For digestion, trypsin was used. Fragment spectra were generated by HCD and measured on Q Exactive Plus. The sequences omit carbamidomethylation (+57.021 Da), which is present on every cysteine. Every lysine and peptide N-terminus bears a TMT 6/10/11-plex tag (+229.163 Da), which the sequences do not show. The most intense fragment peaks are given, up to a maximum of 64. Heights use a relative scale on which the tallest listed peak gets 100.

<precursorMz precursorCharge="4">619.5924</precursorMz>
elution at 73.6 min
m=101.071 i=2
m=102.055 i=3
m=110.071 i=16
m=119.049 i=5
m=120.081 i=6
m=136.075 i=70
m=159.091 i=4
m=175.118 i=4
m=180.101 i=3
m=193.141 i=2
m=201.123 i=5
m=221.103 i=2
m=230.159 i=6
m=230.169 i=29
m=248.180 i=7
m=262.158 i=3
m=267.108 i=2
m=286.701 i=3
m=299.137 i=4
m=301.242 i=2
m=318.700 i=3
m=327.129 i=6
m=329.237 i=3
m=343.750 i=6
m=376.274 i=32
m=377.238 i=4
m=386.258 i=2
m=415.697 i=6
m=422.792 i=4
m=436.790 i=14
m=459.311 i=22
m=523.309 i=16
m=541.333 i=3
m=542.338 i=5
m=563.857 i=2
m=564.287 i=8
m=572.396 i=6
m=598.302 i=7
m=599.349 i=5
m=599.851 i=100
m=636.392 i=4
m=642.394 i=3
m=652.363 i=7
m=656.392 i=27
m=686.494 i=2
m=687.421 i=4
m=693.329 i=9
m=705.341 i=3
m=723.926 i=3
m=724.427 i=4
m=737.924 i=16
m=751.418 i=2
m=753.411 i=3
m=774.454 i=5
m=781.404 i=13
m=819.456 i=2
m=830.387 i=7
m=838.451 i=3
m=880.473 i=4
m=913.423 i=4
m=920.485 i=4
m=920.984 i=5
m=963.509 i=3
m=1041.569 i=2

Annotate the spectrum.
599.851,b6 2+
136.075,imm(Y)
376.274,y1
230.169,intact tag
656.392,b7 2+
459.311,y2-CH4SO
737.924,b8 2+
523.309,y2
436.790,b3 2+
343.750,b2 2+
327.129,int PND
572.396,y3-CH4SO
230.159,y2-CH4SO 2+
542.338,b5 2+
920.984,b11 2+ isotope
774.454,y5-CH4SO
159.091,imm(W)
920.485,b11 2+
687.421,y4-CH4SO
636.392,y3
329.237,b1
318.700,y3 2+
838.451,y5
262.158,y2 2+
286.701,y3-CH4SO 2+
751.418,y4
301.242,a1
686.494,b2
819.456,b9 2+

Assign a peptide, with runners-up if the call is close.
VKWPNDIYYSDLM[Oxidation]K (99%)

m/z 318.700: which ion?
m/z 318.700 is y3 2+: the last 3 residues (LMK), charge 2+.

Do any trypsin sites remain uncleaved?
The count is 1, after K2.

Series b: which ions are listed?
b1, b2, b3, b5, b6, b7, b8, b9 and b11.